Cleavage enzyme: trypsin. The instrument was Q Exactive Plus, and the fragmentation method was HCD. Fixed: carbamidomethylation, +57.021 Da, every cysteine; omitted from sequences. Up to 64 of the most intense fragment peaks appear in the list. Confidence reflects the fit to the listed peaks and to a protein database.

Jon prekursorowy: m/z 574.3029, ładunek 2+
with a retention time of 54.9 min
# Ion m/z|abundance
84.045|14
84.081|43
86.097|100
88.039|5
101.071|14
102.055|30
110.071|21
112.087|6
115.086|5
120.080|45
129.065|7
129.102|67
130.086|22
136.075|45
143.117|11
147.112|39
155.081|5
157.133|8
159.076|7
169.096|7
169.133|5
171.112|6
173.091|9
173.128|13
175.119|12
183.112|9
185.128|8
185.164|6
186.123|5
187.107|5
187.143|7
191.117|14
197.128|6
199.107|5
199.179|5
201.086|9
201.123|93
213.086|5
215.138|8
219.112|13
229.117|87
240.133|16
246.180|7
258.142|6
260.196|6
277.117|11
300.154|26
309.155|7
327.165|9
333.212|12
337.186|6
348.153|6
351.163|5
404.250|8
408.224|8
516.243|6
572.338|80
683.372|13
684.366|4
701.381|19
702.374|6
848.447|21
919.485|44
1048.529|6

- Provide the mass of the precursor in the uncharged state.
  1146.591 Da. Working: subtract the proton mass 1.00728 from the m/z, then multiply by 2.

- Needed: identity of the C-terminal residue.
  Lysine (K).

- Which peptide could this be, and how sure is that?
  VEAFEPAASVK
How sure: very strong

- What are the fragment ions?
  84.045 immonium E-18; 84.081 immonium K-17; 102.055 immonium E; 120.080 immonium F; 129.102 y1-18; 130.086 y1-17; 147.112 y1; 159.076 internal AS; 169.096 internal PA; 173.091 internal EA-28; 187.107 internal SV; 191.117 internal AF-28; 201.086 internal EA; 201.123 a2; 219.112 internal AF; 229.117 b2; 240.133 internal PAA; 246.180 y2; 258.142 internal ASV; 277.117 internal FE; 300.154 b3; 327.165 internal PAAS; 333.212 y3; 348.153 internal EAF; 404.250 y4; 572.338 y6; 683.372 y7-18; 701.381 y7; 848.447 y8; 919.485 y9; 1048.529 y10